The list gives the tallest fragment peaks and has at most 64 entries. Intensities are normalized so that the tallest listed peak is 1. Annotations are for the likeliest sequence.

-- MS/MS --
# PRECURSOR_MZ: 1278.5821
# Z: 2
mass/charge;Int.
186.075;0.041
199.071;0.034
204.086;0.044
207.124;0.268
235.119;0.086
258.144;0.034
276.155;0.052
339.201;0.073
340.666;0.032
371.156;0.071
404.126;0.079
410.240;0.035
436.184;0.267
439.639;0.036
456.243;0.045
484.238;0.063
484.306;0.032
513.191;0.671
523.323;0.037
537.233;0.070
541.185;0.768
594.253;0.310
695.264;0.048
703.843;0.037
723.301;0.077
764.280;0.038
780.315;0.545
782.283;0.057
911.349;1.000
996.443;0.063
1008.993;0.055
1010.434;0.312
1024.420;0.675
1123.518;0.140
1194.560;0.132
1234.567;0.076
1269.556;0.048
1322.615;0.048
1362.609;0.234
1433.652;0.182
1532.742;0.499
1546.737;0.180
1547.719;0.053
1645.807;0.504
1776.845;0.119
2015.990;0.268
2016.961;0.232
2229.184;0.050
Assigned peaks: {"internal PH-CO": 207.124, "internal PH": 235.119, "y(2)-H2O": 258.144, "y(2)": 276.155, "internal PLQ": 339.201, "internal PGSE": 371.156, "b(3)": 404.126, "internal PLQA": 410.240, "y(3)": 436.184, "internal PGSEL": 484.238, "a(4)": 513.191, "internal PLQAL": 523.323, "y(4)": 537.233, "b(4)": 541.185, "y(5)": 594.253, "b(6)": 695.264, "y(6)": 723.301, "b(7)-H2O": 764.280, "y(7)": 780.315, "b(7)": 782.283, "b(8)": 911.349, "y(9)": 1010.434, "b(9)": 1024.420, "y(10)": 1123.518, "y(11)": 1194.560, "b(11)": 1234.567, "parent-H2O²⁺": 1269.556, "y(12)": 1322.615, "b(12)": 1362.609, "b(13)": 1433.652, "y(14)": 1532.742, "b(14)": 1546.737, "b(15)": 1645.807, "b(16)": 1776.845, "y(19)": 2015.990}
Top hit: C(pyrocam)YPHPGSELPLQALVMGEGTC(cam)EK, probability 70%
Neutral mass: 2555.150 Da

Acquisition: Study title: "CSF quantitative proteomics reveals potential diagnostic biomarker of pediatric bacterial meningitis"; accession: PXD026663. Organism of origin: Homo sapiens. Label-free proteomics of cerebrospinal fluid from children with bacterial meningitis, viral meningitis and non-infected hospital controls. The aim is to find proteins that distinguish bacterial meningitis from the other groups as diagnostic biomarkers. The sample: material: cerebrospinal fluid. Proteins were digested with trypsin. Measurements were performed with Q Exactive as the instrument. Peaks come from MaxQuant's processed lists, in which most multiply charged fragments are given as 1+.